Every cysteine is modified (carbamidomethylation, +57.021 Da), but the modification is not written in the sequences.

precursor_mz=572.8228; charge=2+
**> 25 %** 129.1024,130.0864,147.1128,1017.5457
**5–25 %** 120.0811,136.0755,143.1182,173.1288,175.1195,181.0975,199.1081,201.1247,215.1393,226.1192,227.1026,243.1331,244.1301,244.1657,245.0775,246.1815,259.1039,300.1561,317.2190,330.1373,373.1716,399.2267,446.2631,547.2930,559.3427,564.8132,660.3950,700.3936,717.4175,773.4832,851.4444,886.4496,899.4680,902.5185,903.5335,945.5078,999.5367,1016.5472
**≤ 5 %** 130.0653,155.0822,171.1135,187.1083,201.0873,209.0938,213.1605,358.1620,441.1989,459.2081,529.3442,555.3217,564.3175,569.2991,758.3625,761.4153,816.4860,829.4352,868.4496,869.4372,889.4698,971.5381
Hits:
#1 KAGEIVWDVK (prob. 99%)
Monoisotopic mass: 1143.6288 Da; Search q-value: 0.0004; Source protein: Mucoidy inhibitor-like protein (SEUCBS140593_008797, A0ABP0CSQ9)
Fragment assignments: 129.1024 = y1-H2O | 130.0864 = y1-NH3 | 147.1128 = y1 | 246.1815 = y2 | 547.2930 = y4 | 564.3175 = precursor-NH3++ | 899.4680 = b8 | 945.5078 = y8 | 1016.5472 = y9

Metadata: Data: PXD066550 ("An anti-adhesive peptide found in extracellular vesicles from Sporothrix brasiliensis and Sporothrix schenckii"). This sample is of Sporothrix sp. origin. Protease for the digest: trypsin. Instrument = Orbitrap Exploris 480; fragmentation = HCD.